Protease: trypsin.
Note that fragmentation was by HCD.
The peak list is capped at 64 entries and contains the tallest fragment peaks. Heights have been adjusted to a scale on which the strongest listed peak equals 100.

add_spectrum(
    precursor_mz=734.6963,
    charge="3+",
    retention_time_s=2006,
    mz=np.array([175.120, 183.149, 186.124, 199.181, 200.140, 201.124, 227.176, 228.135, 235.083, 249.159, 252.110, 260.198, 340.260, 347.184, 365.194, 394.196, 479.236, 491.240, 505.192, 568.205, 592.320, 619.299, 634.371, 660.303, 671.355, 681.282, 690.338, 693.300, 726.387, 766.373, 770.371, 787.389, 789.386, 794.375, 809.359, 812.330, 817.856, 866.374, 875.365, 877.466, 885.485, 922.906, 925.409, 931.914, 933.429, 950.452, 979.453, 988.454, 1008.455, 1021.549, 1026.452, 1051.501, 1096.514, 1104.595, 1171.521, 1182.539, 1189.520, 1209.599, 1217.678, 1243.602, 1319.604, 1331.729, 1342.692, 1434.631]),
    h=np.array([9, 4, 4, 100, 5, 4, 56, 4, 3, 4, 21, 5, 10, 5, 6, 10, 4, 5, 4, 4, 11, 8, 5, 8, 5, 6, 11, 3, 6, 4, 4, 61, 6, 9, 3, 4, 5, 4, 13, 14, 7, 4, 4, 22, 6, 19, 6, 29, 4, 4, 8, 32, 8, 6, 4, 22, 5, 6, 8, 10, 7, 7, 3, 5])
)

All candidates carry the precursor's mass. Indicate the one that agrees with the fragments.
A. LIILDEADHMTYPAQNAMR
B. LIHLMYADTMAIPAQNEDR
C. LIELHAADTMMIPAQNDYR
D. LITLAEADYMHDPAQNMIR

Chosen: A (LIILDEADHMTYPAQNAMR). Ion matches (b and y): 18 for A, 3 for B, 3 for C and 3 for D.

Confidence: 0.99
Matched peaks:
199.181,a2
787.389,y7
227.176,b2
1051.501,y9
988.454,y17(2+)
1182.539,y10
931.914,y16(2+)
950.452,y8
875.365,y15(2+)
690.338,y6
394.196,y7(2+)
340.260,b3
175.120,y1
619.299,y5
660.303,y11(2+)
1319.604,y11
979.453,y17-H2O(2+)
933.429,y8-NH3
1434.631,y12
817.856,y14(2+)
491.240,y4
922.906,y16-H2O(2+)
866.374,y15-H2O(2+)